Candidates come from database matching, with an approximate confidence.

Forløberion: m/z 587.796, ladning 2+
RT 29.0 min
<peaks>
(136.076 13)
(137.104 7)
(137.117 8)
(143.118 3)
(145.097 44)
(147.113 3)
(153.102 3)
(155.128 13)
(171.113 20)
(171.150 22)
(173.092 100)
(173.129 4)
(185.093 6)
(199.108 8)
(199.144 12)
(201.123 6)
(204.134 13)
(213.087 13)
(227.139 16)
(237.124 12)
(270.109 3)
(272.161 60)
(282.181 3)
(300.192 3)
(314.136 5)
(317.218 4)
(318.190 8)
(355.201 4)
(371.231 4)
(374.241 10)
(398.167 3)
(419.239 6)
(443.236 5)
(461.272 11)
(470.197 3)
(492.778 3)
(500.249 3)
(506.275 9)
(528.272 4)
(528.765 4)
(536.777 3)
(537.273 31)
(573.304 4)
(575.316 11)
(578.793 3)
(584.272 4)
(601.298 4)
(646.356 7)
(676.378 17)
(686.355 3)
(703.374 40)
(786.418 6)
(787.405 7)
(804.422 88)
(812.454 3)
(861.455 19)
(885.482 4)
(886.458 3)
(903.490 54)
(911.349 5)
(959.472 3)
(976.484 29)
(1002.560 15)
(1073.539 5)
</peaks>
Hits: {"TPDGQGLSTYK[Label:13C(6)15N(2)]": "confident"}
Chemical formula: C44[13C]6H79N11[15N]2O19
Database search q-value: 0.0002
Precursor neutral mass: 1173.577 Da
Order not shown by the fragments: G4-Q5, G6-L7
Identified fragments:
<peaks>
(136.076 13) <immonium Y>
(137.104 7) <?>
(137.117 8) <y1-H2O>
(143.118 3) <?>
(145.097 44) <?>
(147.113 3) <?>
(153.102 3) <?>
(155.128 13) <y1>
(171.113 20) <a2>
(171.150 22) <?>
(173.092 100) <?>
(173.129 4) <?>
(185.093 6) <?>
(199.108 8) <b2>
(199.144 12) <?>
(201.123 6) <?>
(204.134 13) <?>
(213.087 13) <?>
(227.139 16) <?>
(237.124 12) <?>
(270.109 3) <internal PDG>
(272.161 60) <?>
(282.181 3) <?>
(300.192 3) <?>
(314.136 5) <b3>
(317.218 4) <?>
(318.190 8) <y2>
(355.201 4) <?>
(371.231 4) <?>
(374.241 10) <?>
(398.167 3) <internal PDGQ>
(419.239 6) <y3>
(443.236 5) <?>
(461.272 11) <?>
(470.197 3) <?>
(492.778 3) <?>
(500.249 3) <?>
(506.275 9) <y4>
(528.272 4) <y10-H2O++>
(528.765 4) <y10-NH3++>
(536.777 3) <?>
(537.273 31) <y10++>
(573.304 4) <?>
(575.316 11) <?>
(578.793 3) <precursor-H2O++>
(584.272 4) <?>
(601.298 4) <?>
(646.356 7) <?>
(676.378 17) <y6>
(686.355 3) <?>
(703.374 40) <?>
(786.418 6) <y7-H2O>
(787.405 7) <y7-NH3>
(804.422 88) <?>
(812.454 3) <?>
(861.455 19) <y8>
(885.482 4) <?>
(886.458 3) <?>
(903.490 54) <?>
(911.349 5) <?>
(959.472 3) <?>
(976.484 29) <y9>
(1002.560 15) <?>
(1073.539 5) <y10>
</peaks>

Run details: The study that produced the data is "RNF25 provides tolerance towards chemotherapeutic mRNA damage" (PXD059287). organism=Homo sapiens. Experimental condition: strain: HAP1; material: cells; dose: 5 µM; time: 4 hours; extract: diGly (ubiquitin remnant) peptide enrichment. Protein digestion was performed with trypsin. Instrument: Q Exactive Plus; fragmentation: HCD.